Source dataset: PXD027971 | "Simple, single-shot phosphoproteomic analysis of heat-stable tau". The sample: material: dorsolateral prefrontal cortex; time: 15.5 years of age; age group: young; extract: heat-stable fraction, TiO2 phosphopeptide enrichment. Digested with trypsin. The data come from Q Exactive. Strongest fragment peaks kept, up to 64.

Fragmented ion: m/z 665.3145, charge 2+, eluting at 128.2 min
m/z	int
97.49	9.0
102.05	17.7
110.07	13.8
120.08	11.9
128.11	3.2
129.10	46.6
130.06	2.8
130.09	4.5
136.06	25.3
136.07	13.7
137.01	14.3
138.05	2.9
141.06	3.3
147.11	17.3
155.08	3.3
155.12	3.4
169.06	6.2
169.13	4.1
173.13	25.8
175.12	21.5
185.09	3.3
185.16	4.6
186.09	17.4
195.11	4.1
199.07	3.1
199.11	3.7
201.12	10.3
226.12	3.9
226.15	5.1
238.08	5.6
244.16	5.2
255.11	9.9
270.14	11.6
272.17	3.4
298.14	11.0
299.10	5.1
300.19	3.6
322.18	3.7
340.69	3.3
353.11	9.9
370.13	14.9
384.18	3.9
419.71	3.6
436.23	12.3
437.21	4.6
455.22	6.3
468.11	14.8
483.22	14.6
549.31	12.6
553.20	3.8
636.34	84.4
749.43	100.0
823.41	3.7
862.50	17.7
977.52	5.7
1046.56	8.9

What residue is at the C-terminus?
R, that is, arginine.

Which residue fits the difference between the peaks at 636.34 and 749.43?
They sit 113.09 apart, and that matches leucine or isoleucine (L/I) (residue mass 113.08).

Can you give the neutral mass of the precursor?
(m/z − 1.00728) × 2 = 1328.614 Da.

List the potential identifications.
* ANS(+79.97)DIISLNFR [firm, 99%]

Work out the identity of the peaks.
y(1) = 175.12; y(2) = 322.18; y(3) = 436.23; y(4) = 549.31; y(5) = 636.34; y(6) = 749.43; y(7) = 862.50; b(2) = 186.09; b(4) = 468.11; y(9)-98 = 1046.56; b(2)-17 = 169.06; b(3)-98 = 255.11; b(4)-98 = 370.13; b(5)-98 = 483.22; int. IS-28 = 173.13; int. IS = 201.12; Imm-F = 120.08

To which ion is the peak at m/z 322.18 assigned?
m/z 322.18 = y(2); the last 2 residues (FR), charge 1+.

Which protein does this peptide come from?
Protein FAM110B (Fam110b, Q5BJX5, Rattus norvegicus), residues 295 to 305 (not unique: other genes encoding it, 1).

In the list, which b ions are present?
b2 and b4.